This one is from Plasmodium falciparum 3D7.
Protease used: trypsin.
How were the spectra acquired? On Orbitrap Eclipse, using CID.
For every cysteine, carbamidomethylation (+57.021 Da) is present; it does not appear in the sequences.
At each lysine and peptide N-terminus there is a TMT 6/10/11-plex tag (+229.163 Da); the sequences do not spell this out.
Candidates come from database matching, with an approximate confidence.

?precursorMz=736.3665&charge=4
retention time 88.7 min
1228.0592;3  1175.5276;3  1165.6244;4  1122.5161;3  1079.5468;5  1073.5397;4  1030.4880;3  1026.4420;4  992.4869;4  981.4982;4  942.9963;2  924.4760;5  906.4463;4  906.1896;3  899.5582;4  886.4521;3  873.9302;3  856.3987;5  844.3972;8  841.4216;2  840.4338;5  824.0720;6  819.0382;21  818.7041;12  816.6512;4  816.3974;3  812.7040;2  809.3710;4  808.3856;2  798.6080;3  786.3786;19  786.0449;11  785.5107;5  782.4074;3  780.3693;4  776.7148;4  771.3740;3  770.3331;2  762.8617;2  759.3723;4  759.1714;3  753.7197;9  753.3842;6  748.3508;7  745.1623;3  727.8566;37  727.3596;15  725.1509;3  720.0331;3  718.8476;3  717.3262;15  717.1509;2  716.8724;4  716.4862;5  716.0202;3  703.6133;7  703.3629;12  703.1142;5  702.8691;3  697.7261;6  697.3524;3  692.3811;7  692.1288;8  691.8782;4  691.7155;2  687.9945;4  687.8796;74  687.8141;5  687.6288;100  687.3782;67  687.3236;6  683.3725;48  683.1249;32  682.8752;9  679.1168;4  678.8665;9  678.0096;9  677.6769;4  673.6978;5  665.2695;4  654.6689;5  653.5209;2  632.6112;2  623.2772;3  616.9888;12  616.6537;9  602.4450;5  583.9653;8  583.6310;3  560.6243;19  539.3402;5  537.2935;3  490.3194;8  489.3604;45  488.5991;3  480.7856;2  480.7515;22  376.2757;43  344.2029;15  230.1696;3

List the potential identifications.
RVSDASDIYARTDS(+79.97)VNS(+79.97)NLIK
Conf.: 98%

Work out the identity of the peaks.
whole tag: 230.1696
b4++: 344.2029
y1+: 376.2757
b7++: 480.7515
b11+++: 488.5991
y2+: 489.3604
b8++: 537.2935
b13+++: 560.6243
y3+: 602.4450
b16+++: 687.3236
y4+: 716.4862
y5-H3PO4+: 785.5107
b19+++: 818.7041
b19+++ 13C: 819.0382
b13++: 840.4338
b20+++: 856.3987
y13-H3PO4++: 886.4521
y6-H3PO4+: 899.5582
b15-H3PO4++: 924.4760
y14-H3PO4++: 942.9963
b16-H3PO4++: 981.4982
b16++: 1030.4880
y17-H3PO4++: 1079.5468
y8-H3PO4+: 1165.6244

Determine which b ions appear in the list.
b4, b7, b8, b11, b13, b16, b19 and b20.

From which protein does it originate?
Uncharacterized protein (PF3D7_0215400, O96233), residues 281 to 301.